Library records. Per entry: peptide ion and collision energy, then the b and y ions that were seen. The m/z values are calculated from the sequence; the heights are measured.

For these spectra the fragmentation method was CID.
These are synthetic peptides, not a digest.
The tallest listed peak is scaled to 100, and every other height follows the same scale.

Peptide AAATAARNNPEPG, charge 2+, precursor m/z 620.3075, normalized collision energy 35
1067.523/100.0 (b11+)
938.480/1.0 (b10+)
925.449/3.0 (y9+)
854.411/8.0 (y8+)
841.427/26.0 (b9+)
783.374/4.0 (y7+)
727.385/2.0 (b8+)
613.342/3.0 (b7+)
584.789/2.0 (y12++)
582.791/12.0 (b12++)
549.270/2.0 (y11++)
534.265/62.0 (b11++)
513.752/3.0 (y10++)
469.744/5.0 (b10++)
463.228/1.0 (y9++)
457.241/2.0 (b6+)
421.217/1.0 (b9++)
399.187/10.0 (y4+)
386.203/2.0 (b5+)

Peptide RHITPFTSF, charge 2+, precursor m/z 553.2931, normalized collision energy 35
940.500/1.0 (b8+)
853.468/2.0 (b7+)
752.420/2.0 (b6+)
699.335/42.0 (y6+)
598.287/3.0 (y5+)
508.299/4.0 (b4+)
470.754/100.0 (b8++)
407.251/7.0 (b3+)
253.118/1.0 (y2+)
166.086/1.0 (y1+)

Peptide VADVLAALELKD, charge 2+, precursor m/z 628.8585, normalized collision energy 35
1157.641/1.0 (y11+)
1123.672/4.0 (b11+)
1086.604/3.0 (y10+)
995.577/39.0 (b10+)
971.577/1.0 (y9+)
882.493/16.0 (b9+)
872.509/11.0 (y8+)
759.425/11.0 (y7+)
753.451/30.0 (b8+)
688.388/8.0 (y6+)
640.366/25.0 (b7+)
617.350/8.0 (y5+)
579.324/11.0 (y11++)
569.329/60.0 (b6+)
562.340/100.0 (b11++)
543.806/3.0 (y10++)
504.266/11.0 (y4+)
498.292/31.0 (b5+)
486.292/3.0 (y9++)
385.208/7.0 (b4+)
375.224/5.0 (y3+)
286.140/3.0 (b3+)
262.140/6.0 (y2+)

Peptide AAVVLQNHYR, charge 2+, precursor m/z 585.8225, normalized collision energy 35
1028.564/5.0 (y8+)
996.526/16.0 (b9+)
929.495/41.0 (y7+)
833.463/29.0 (b8+)
830.427/100.0 (y6+)
717.343/89.0 (y5+)
696.404/3.0 (b7+)
589.284/6.0 (y4+)
550.304/18.0 (y9++)
514.785/67.0 (y8++)
475.241/19.0 (y3+)
465.251/68.0 (y7++)
454.302/16.0 (b5+)
417.235/1.0 (b8++)
415.717/16.0 (y6++)
359.175/7.0 (y5++)
341.218/29.0 (b4+)
338.182/37.0 (y2+)
242.150/29.0 (b3+)
175.119/7.0 (y1+)

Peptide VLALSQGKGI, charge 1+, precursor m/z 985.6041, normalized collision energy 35
886.536/6.0 (y9+)
854.509/100.0 (b9+)
797.488/85.0 (b8+)
773.452/40.0 (y8+)
702.414/28.0 (y7+)
669.393/39.0 (b7+)
612.372/29.0 (b6+)
589.330/49.0 (y6+)
502.298/8.0 (y5+)
484.313/15.0 (b5+)
397.281/4.0 (b4+)
374.240/9.0 (y4+)
317.218/3.0 (y3+)
284.197/4.0 (b3+)